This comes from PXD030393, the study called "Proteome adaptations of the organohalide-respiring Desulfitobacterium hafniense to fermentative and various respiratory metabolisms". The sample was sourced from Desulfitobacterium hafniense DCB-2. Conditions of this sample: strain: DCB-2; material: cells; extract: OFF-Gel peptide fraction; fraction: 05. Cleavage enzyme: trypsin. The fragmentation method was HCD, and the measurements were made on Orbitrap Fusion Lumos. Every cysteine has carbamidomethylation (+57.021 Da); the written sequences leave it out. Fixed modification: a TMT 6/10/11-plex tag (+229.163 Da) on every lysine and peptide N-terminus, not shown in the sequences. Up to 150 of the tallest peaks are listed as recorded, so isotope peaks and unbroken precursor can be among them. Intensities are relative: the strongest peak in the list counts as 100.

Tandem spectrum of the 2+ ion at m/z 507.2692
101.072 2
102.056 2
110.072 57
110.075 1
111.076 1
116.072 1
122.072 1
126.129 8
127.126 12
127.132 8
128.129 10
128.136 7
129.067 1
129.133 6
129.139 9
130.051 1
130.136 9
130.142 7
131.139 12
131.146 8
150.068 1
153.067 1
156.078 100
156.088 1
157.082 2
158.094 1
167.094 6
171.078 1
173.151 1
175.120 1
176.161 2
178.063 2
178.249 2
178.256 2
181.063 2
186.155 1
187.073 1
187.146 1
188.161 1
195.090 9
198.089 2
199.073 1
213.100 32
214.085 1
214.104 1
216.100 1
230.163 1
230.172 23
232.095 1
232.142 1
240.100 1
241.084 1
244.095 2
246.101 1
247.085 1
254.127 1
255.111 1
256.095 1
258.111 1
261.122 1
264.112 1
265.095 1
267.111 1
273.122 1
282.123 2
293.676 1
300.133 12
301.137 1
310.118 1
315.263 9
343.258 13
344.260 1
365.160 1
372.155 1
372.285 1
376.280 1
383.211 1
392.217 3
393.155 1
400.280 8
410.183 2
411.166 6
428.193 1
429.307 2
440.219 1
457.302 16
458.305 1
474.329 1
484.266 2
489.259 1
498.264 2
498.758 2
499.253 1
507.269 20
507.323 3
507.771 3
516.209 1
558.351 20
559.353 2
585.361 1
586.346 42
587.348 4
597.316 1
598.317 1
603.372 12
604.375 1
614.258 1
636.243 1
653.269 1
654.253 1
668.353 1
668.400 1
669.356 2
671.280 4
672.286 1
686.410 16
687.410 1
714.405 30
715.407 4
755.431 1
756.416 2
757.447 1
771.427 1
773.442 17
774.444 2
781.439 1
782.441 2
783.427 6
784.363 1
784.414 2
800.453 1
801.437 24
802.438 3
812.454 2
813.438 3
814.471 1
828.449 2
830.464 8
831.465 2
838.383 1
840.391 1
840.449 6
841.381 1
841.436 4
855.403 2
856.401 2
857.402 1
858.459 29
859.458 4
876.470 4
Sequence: LGGEQSGH, confident
Modified residues: only the fixed ones
Cleavages seen: 7 of 7
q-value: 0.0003
Protein: Phosphoglucosamine mutase (glmM, Q24NW7)
Residues: 321-328
Protein's organism: Desulfitobacterium hafniense
Measured neutral mass: 1012.524 Da
Peptide ends: one end was not made by the enzyme
Order not shown by the fragments: none
Peak assignments:
101.07  Imm-Q
102.06  Imm-E
110.07  Imm-H
111.08  Imm-H 13C
126.13  reporter ion
127.13  reporter ion
127.13  reporter ion
128.13  reporter ion
128.14  reporter ion
129.13  reporter ion
129.14  reporter ion
130.14  reporter ion
130.14  reporter ion
131.14  reporter ion
131.15  reporter ion
156.08  y1
157.08  y1 13C
187.07  GE internal
195.09  y2-H2O
198.09  QS-H2O internal
213.10  y2
214.10  y2 13C
216.10  QS internal
230.17  tag ion
240.10  EQ-H2O internal
244.10  GGE internal
255.11  QSG-H2O internal
258.11  EQ internal
273.12  QSG internal
282.12  y3-H2O
300.13  y3
301.14  y3 13C
315.26  a1
343.26  b1
344.26  b1 13C
372.16  GGEQ internal
372.29  a2
400.28  b2
410.18  y4-H2O
411.17  y4-NH3
428.19  y4
429.31  a3
457.30  b3
458.31  b3 13C
498.26  parent-H2O++
498.76  parent-NH3++
507.27  parent++
507.77  parent++ 13C
558.35  a4
559.35  a4 13C
586.35  b4
587.35  b4 13C
614.26  y6
653.27  y7-H2O
654.25  y7-NH3
671.28  y7
672.29  y7 13C
686.41  a5
687.41  a5 13C
714.41  b5
715.41  b5 13C
773.44  a6
774.44  a6 13C
783.43  b6-H2O
784.41  b6-NH3
801.44  b6
802.44  b6 13C
830.46  a7
831.47  a7 13C
840.45  b7-H2O
841.44  b7-NH3
858.46  b7
859.46  b7 13C